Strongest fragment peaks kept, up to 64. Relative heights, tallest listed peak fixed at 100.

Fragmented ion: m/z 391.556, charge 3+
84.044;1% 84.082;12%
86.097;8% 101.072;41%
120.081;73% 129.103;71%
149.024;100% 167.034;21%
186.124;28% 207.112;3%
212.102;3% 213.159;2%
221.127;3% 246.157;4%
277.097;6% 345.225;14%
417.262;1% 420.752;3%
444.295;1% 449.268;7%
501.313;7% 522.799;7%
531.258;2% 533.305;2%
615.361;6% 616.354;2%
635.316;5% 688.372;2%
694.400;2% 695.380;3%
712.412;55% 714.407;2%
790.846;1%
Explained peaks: 246.157 [y2 +AR], 345.225 [y3 +V], 444.295 [y4 +V], 501.313 [y5 +G], 615.361 [y6 +N], 712.412 [y7 +P], 420.752 [y8^2 +K], 449.268 [y9^2 +G], 522.799 [y10^2 +F], 695.380 [y7-NH3], 101.072 [a2], 186.124 [internal GK], 212.102 [internal PN], 84.082 [Imm-K-NH3], 120.081 [Imm-F]
Proposed sequence: GAFGKPNGVVAR
Certainty: 99%
Other possibilities: none in contention
Modified residues: none | Molecular formula: C52H85N17O14 | Theoretical neutral mass: 1171.6462 Da | Share of listed intensity explained: 53% | Protein match: 60S ribosomal protein L10, putative (PF3D7_1414300, Q8ILV2) | Location: 117-128 | Residues the ladder does not order: G1-A2, A11-R12

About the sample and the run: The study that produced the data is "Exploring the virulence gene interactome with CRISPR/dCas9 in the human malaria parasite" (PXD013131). Species: Plasmodium falciparum 3D7. Experimental condition: strain: 3D7. The proteins had been digested by trypsin. For these measurements the instrument was Q Exactive HF-X and fragmentation was done by HCD.